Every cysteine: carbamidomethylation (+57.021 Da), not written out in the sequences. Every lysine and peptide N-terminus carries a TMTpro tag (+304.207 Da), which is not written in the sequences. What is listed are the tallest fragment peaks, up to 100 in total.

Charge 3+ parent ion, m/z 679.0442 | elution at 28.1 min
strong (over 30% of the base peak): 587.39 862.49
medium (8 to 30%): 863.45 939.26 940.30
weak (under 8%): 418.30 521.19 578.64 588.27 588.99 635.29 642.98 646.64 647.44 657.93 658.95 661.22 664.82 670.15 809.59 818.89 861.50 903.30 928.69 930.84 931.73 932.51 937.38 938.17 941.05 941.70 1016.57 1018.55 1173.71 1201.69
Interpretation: LSGQGDPGSNPNKR (probable)
Molecular formula: C73[13C]14H145N23[15N]4O28 | Theoretical neutral mass: 2034.1103 Da | Error: +0.2 ppm | Intensity explained: 65% | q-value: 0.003 | From protein: Heterogeneous nuclear ribonucleoprotein L (HNRNPL, P14866) | Protein positions: 290-303 | Organism: Homo sapiens | Precursor neutral mass: 2034.111 Da | Specificity: one end was not made by the enzyme | Order not shown by the fragments: S2-D6, P7-G8, S9-P11, N12-R14
Labelled peaks:
m/z 1173.71: y8
m/z 587.39: y8²⁺
m/z 809.59: y13²⁺
m/z 862.49: b6
m/z 1016.57: b8
m/z 657.93: b11²⁺
m/z 863.45: b6+i

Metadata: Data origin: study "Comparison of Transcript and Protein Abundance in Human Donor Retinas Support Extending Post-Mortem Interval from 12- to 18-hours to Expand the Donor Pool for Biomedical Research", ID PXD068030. The specimen is from Homo sapiens. Retina punches were lysed in SDS/TEAB by bead beating and sonication, then S-Trap trypsin digested and TMTpro 16-plex labelled. The mixture was split into 20 online high-pH fractions, then run on low-pH 140-min RP LC on an Orbitrap Eclipse with SPS-MS3. Recorded for this sample: material: retina (macular punch inferior to fovea); mixed in multiplex: post-mortem interval 12 h and 18 h, 7 donors; fraction: high pH fraction 26% acetonitrile. Digestion: trypsin. Tandem mass spectra were obtained on Orbitrap Eclipse by means of CID fragmentation. The fragment scans are low resolution (about ±0.5 m/z).